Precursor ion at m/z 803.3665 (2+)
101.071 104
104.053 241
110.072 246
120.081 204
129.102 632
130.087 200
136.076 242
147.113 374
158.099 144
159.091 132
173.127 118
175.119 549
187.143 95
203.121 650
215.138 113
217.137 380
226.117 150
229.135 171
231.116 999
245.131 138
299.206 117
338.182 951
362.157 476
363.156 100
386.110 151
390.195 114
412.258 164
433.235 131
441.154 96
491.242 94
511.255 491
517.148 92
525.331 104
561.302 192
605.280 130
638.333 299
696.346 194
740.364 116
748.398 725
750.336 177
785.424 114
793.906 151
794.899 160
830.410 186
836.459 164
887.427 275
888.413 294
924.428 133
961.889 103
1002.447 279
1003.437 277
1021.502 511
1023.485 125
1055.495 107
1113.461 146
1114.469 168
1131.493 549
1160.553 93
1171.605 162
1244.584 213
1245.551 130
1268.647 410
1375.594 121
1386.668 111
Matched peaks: 147.11 [y1], 390.20 [y4], 491.24 [y5], 605.28 [y6], 830.41 [y8], 887.43 [y9], 1002.45 [y10], 1131.49 [y11], 1244.58 [y12], 1375.59 [y13], 231.12 [b2], 362.16 [b3], 129.10 [y1-H2O], 130.09 [y1-NH3], 1113.46 [y11-H2O], 1114.47 [y11-NH3], 203.12 [a2], 101.07 [immonium Q], 104.05 [immonium M]
ID: MVMIQ(+0.98)DGPQNTGADK (more likely than not); alternatively MVMIQDGPQ(+0.98)NTGADK (less likely)
The peaks do not settle the modification site.
Protein: Far upstream element-binding protein 1 (FUBP1, Q96AE4)
Position in protein: 219-233
Species: Homo sapiens
Measured neutral mass: 1604.718 Da

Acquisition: The sample analysed here came from Homo sapiens. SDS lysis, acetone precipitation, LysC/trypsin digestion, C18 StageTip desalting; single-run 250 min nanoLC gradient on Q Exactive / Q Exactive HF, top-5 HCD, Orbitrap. The peptides come from proteins digested with trypsin. Fragmented using HCD.